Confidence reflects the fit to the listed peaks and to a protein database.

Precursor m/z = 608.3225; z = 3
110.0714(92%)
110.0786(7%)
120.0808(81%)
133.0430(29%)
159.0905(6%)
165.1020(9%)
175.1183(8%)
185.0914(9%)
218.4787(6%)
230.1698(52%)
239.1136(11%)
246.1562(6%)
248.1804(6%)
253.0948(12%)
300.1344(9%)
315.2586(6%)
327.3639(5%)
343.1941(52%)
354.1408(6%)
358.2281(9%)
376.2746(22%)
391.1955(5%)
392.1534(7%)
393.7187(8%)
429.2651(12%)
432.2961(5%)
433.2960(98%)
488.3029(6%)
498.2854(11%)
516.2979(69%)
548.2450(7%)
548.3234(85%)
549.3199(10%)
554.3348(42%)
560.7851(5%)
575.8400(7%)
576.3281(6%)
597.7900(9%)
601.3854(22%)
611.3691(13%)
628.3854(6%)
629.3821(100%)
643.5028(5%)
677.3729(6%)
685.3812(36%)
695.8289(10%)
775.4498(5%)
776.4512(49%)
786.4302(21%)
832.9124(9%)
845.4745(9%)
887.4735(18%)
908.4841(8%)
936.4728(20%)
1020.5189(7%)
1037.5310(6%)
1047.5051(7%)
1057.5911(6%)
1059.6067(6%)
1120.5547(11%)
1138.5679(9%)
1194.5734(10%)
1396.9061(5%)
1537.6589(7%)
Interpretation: [+229.1629]-GAASIFC[+57.0215]TTHDGK[+229.1629]
Match probability: 99%
PTMs: a TMT 6/10/11-plex tag on the N-terminus, carbamidomethylation on C7 and a TMT 6/10/11-plex tag on K13; Elemental formula: C73[13C]8H129N19[15N]2O24S; Matched intensity: 80%; Protein: Complement C3b/C4b receptor 1 (Knops blood group) (CR1, A0A8V1A7L6); Taxon: Gallus gallus; Neutral mass: 1821.946 Da
Interpreted peaks:
110.0714(92%) <immonium H>
110.0786(7%) <n/a>
120.0808(81%) <immonium F>
133.0430(29%) <immonium C(cam)>
159.0905(6%) <n/a>
165.1020(9%) <n/a>
175.1183(8%) <n/a>
185.0914(9%) <n/a>
218.4787(6%) <n/a>
230.1698(52%) <tag ion>
239.1136(11%) <internal TH>
246.1562(6%) <n/a>
248.1804(6%) <n/a>
253.0948(12%) <internal HD>
300.1344(9%) <n/a>
315.2586(6%) <n/a>
327.3639(5%) <n/a>
343.1941(52%) <y4²⁺>
354.1408(6%) <internal THD>
358.2281(9%) <b2>
376.2746(22%) <y1>
391.1955(5%) <n/a>
392.1534(7%) <n/a>
393.7187(8%) <y5²⁺>
429.2651(12%) <b3>
432.2961(5%) <n/a>
433.2960(98%) <y2>
488.3029(6%) <a4>
498.2854(11%) <b4-H2O>
516.2979(69%) <b4>
548.2450(7%) <n/a>
548.3234(85%) <y3>
549.3199(10%) <n/a>
554.3348(42%) <n/a>
560.7851(5%) <n/a>
575.8400(7%) <n/a>
576.3281(6%) <n/a>
597.7900(9%) <y8²⁺>
601.3854(22%) <a5>
611.3691(13%) <b5-H2O>
628.3854(6%) <n/a>
629.3821(100%) <b5>
643.5028(5%) <n/a>
677.3729(6%) <n/a>
685.3812(36%) <y4>
695.8289(10%) <b11²⁺>
775.4498(5%) <n/a>
776.4512(49%) <b6>
786.4302(21%) <y5>
832.9124(9%) <n/a>
845.4745(9%) <n/a>
887.4735(18%) <y6>
908.4841(8%) <a7>
936.4728(20%) <b7>
1020.5189(7%) <n/a>
1037.5310(6%) <b8>
1047.5051(7%) <y7>
1057.5911(6%) <n/a>
1059.6067(6%) <n/a>
1120.5547(11%) <b9-H2O>
1138.5679(9%) <b9>
1194.5734(10%) <y8>
1396.9061(5%) <n/a>
1537.6589(7%) <n/a>

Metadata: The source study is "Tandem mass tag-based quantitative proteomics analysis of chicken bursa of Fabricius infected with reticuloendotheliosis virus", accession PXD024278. The biological material was derived from Gallus gallus. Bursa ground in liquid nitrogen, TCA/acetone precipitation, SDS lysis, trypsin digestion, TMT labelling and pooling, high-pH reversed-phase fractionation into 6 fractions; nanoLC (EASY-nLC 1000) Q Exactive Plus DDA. Sample details: strain: specific-pathogen-free chicken; material: bursa of Fabricius; fraction: 5. Digested with trypsin. Fragmentation: HCD; instrument: Q Exactive Plus.